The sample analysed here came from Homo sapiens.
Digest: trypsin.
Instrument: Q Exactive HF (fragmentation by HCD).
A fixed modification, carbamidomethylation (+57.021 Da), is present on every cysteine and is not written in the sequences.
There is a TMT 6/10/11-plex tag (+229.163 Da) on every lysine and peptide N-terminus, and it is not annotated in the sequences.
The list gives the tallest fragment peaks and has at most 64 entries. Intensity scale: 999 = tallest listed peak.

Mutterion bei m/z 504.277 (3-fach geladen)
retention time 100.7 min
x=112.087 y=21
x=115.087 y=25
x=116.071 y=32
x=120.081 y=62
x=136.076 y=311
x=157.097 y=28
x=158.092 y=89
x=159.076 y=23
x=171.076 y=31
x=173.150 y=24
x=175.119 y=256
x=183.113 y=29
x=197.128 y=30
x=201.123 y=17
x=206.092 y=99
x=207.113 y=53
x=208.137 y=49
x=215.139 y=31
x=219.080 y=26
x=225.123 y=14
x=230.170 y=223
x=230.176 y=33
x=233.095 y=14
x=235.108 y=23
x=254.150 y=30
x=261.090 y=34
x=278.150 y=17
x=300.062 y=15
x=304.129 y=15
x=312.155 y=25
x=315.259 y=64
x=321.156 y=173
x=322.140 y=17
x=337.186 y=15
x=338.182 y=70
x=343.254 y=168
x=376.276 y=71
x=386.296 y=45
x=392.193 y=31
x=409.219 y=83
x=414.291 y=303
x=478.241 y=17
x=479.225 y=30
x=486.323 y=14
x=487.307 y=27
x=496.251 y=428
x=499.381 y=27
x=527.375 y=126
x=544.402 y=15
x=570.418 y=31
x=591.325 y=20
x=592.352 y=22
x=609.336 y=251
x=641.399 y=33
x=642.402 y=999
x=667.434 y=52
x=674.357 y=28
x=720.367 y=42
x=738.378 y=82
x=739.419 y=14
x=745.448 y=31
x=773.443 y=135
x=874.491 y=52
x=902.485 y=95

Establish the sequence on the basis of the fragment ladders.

In neutral form, the 3+ precursor at m/z 504.277 has a mass of 1509.809 Da.

y ions, from the C-terminus, starting at water plus a proton (19.018):
y1 175.119: +156.101 = R
y2 338.182: +163.063 = Y
y3 409.219: +71.037 = A
y4 496.251: +87.032 = S
y5 609.336: +113.085 = L/I
y6 738.378: +129.042 = E
From the last y ion to the whole peptide (MH+): 772.44 = a gap, not read here

Series: b; read from: N-terminus; start: a proton (1.007):
b1 343.254: +342.247 = L/I with the terminal +229.16
b2 414.291: +71.037 = A
b3 527.375: +113.084 = L/I
b4 642.402: +115.027 = D
b5 773.443: +131.041 = M
b6 902.485: +129.042 = E

The matched sequence, LALDMEISAYR, has a theoretical mass of 1509.806 Da. The ladders do not distinguish L from I.

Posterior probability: 99%
Peaks accounted for:
y1	175.119
y2	338.182
y3	409.219
y4	496.251
y5	609.336
y6	738.378
b1	343.254
b2	414.291
b3	527.375
b4	642.402
b5	773.443
b6	902.485
y1-NH3	158.092
y2-NH3	321.156
y3-NH3	392.193
y4-H2O	478.241
y4-NH3	479.225
y5-H2O	591.325
y6-H2O	720.367
a1	315.259
a2	386.296
a3	499.381
a5	745.448
a6	874.491
internal SA	159.076
internal IS-H2O	183.113
internal IS	201.123
internal AY-CO	207.113
internal ME-CO	233.095
internal AY	235.108
internal ME	261.090
internal SAY-H2O	304.129
internal SAY	322.140
immonium R-NH3	112.087
immonium Y	136.076
tag ion	230.170